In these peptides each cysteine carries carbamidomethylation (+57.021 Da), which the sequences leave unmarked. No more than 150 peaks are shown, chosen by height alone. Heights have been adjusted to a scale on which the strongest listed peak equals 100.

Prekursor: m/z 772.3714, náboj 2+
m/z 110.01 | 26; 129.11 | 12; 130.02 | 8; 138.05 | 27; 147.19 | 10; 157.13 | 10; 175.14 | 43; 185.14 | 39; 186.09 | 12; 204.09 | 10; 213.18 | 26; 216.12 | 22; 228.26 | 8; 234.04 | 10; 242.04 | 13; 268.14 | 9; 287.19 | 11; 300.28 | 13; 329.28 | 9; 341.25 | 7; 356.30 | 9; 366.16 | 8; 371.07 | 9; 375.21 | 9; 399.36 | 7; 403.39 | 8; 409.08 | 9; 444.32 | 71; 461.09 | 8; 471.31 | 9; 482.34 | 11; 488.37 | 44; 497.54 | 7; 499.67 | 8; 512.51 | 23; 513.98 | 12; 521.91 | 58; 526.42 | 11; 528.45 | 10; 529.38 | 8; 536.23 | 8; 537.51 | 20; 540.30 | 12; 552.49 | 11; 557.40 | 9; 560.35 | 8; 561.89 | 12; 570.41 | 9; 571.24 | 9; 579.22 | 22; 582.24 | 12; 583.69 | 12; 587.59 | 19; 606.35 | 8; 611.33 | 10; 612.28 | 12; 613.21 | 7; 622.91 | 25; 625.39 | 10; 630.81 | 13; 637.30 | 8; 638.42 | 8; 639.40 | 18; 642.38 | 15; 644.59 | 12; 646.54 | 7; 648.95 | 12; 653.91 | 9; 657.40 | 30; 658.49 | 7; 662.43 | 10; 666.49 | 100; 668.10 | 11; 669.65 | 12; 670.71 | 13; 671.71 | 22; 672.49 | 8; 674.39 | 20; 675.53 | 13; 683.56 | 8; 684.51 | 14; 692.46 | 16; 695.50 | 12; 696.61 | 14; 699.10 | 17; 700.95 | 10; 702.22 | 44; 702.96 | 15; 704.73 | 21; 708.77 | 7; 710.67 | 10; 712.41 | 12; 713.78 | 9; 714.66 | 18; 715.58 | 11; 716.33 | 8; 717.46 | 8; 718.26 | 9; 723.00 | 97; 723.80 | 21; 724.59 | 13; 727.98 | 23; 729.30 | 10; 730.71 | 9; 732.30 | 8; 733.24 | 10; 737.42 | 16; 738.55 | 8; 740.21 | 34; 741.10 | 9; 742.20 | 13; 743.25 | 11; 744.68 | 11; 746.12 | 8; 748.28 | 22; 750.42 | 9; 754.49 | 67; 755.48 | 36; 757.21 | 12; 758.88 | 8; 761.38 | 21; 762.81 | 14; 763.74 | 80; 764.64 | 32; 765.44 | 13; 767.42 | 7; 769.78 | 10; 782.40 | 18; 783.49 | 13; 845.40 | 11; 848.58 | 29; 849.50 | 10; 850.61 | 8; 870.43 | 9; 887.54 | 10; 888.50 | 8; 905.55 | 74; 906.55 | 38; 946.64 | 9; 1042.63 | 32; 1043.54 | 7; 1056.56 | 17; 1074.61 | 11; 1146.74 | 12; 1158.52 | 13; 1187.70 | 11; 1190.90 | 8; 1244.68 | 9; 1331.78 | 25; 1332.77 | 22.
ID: VLSSDHGSSADLAER
ID confidence: 99%
Molecular formula: C62H102N20O26
Calculated mass: 1542.7274 Da
Share of listed intensity explained: 36%
Cleavages seen: 11 of 14
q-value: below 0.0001
Observed mass: 1542.728 Da
Explained peaks: 110.01 imm H, 175.14 y1, 185.14 a2, 213.18 b2, 300.28 b3, 375.21 y3, 488.37 y4, 521.91 y10^2+, 611.33 a6, 639.40 b6, 657.40 y6-NH3 or y13-H2O^2+, 666.49 y13^2+, 674.39 y6, 723.00 y14^2+, 761.38 y7, 763.74 precursor-H2O^2+, 848.58 y8, 849.50 y8 M+1, 870.43 b9, 905.55 y9, 906.55 y9 M+1, 1042.63 y10, 1043.54 y10 M+1, 1056.56 b11, 1244.68 y12, 1331.78 y13, 1332.77 y13 M+1

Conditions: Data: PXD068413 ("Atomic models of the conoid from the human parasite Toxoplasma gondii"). The sample originates from Toxoplasma gondii. For digestion, trypsin was used. The data come from Orbitrap Eclipse. Fragment masses are of low resolution, good to about 0.5 m/z.